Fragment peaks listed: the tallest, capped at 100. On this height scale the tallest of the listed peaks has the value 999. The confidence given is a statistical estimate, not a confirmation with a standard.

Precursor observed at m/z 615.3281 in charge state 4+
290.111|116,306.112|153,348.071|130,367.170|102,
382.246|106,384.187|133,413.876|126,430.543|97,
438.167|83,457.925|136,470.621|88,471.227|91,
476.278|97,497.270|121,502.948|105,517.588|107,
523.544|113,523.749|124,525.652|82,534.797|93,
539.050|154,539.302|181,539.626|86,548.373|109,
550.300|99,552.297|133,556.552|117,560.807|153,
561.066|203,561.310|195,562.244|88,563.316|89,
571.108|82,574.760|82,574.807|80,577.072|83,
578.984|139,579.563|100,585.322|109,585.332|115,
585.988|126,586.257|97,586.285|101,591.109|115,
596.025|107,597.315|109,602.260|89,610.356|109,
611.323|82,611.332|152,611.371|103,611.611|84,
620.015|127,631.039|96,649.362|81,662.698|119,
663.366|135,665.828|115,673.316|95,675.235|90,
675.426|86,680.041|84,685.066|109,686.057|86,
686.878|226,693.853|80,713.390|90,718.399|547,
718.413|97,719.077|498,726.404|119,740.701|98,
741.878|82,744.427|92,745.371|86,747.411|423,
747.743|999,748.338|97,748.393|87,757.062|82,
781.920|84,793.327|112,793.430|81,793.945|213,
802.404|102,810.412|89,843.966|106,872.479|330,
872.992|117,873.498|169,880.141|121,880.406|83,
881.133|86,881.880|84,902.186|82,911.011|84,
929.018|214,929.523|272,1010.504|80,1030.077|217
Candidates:
  SMSPAQLGTTIYKEFEKRKML (0.99)
PTMs: none
Chemical formula: C109H180N28O32S2
Monoisotopic mass: 2457.2760 Da
Intensity explained: 30%
Backbone bonds with an ion: 9 of 20
Protein: Succinate--CoA ligase [ADP/GDP-forming] subunit alpha, mitochondrial (Suclg1, Q9WUM5)
Position in protein: 326-346
Organism: Mus musculus
Precursor neutral mass: 2457.283 Da
Order taken from the database: S1-M2, A5-Q6, T9-I11, Y12-E14, F15-E16, K17-L21
Explained peaks: 747.743 -> y19(3+)+i; 718.399 -> y18(3+); 747.411 -> y19(3+); 872.479 -> y14(2+); 929.523 -> y15(2+)+i; 929.018 -> y15(2+); 539.302 -> y18(4+)+i; 539.050 -> y18(4+); 306.112 -> b3; 560.807 -> y19(4+); 457.925 -> y10(3+); 843.966 -> y13(2+); 476.278 -> y7(2+); 602.260 -> b6; 675.426 -> y5; 686.057 -> y17(3+); 745.371 -> b14-18(2+)

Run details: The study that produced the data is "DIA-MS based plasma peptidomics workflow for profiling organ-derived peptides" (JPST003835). This sample is of Mus musculus origin. Sample details: material: cerebellum; extract: endogenous peptide extract. No protease step here; the peptides were measured undigested. The data come from timsTOF HT.